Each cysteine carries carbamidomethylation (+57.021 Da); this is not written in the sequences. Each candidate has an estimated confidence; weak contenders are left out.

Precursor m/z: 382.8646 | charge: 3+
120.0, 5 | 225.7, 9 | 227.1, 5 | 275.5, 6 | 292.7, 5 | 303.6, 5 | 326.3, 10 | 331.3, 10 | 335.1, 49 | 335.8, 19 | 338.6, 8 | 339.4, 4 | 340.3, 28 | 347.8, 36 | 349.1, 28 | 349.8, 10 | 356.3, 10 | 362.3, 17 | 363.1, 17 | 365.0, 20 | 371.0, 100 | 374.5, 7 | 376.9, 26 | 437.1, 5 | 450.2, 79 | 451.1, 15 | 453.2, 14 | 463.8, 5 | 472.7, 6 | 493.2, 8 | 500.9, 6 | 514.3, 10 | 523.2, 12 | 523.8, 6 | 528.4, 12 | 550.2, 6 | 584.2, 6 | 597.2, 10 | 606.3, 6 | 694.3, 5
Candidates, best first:
  TTHLPFSTDK (prob. 99%)
Modifications: none
Elemental formula: C51H79N13O17
Matched intensity: 52%
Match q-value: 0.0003
Residues the ladder does not order: H3-L4, T8-D9
Explained peaks: 120.0 imm F | 225.7 y4++ | 227.1 b4++ | 275.5 b5++ | 338.6 y6-H2O++ | 340.3 b6-H2O++ or b3 | 347.8 y6++ | 349.1 b6++ or y9+++ | 363.1 y3 | 376.9 precursor-H2O+++ | 450.2 y4 | 451.1 y4 M+1 | 453.2 b4 | 463.8 y8-H2O++ | 472.7 y8++ | 500.9 b9++ | 514.3 y9-H2O++ | 523.2 y9++ | 550.2 b5 | 597.2 y5 | 694.3 y6

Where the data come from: Recorded for this sample: run type: standard; material: synthetic tryptic peptide pool. The instrument was Orbitrap Fusion ETD, and the fragmentation method was CID. Fragment m/z values are accurate only to about 0.5. The peptides are synthetic standards.